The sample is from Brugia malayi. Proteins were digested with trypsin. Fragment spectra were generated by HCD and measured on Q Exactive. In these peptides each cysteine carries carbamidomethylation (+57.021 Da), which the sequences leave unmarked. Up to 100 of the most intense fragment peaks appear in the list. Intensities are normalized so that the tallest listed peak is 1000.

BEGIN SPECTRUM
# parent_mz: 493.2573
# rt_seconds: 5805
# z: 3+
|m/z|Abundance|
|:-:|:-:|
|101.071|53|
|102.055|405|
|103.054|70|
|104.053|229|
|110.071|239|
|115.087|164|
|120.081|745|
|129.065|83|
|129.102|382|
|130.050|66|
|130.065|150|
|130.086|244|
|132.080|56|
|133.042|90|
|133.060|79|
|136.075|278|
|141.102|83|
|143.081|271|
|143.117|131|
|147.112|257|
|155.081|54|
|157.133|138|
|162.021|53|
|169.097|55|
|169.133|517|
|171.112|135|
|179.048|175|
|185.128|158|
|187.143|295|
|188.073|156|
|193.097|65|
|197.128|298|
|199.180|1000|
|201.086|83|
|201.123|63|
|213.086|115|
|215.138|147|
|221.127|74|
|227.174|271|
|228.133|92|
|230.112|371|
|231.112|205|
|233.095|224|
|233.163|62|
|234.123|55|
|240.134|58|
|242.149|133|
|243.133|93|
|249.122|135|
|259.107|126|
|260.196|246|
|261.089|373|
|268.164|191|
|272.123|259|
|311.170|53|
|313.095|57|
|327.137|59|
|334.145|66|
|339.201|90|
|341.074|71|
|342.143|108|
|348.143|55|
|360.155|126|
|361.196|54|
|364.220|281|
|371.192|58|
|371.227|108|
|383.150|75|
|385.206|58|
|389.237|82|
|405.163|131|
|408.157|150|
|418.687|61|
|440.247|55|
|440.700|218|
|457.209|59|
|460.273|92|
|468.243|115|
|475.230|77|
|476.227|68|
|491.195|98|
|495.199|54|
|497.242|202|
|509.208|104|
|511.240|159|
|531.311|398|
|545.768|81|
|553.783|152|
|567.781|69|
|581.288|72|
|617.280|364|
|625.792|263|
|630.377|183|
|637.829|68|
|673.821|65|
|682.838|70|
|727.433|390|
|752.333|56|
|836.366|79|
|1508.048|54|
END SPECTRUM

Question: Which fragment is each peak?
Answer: 102.055 Imm-E; 104.053 Imm-M; 120.081 Imm-F; 129.102 y(1)-H2O; 130.086 y(1)-NH3; 147.112 y(1); 233.095 a(2); 242.149 int VAA; 260.196 y(2); 261.089 b(2); 268.164 int PVA; 272.123 int AAE; 339.201 int PVAA; 364.220 y(7)++; 371.192 int VAAE; 371.227 y(3)-H2O; 385.206 int AAEL; 389.237 y(3); 408.157 b(3); 460.273 y(4); 468.243 int PVAAE; 491.195 b(4)-H2O; 509.208 b(4); 531.311 y(5); 630.377 y(6); 727.433 y(7)

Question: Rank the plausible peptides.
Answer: MEFTLEPVAAELK
Confidence: 99%

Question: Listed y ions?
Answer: y1, y2, y3, y4, y5, y6 and y7.

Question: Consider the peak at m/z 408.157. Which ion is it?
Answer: The identity of the m/z 408.157 peak is b(3): the first 3 residues (MEF), charge 1+.

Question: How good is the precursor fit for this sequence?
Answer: We calculate m/z 493.2584, so the error is -2.3 ppm.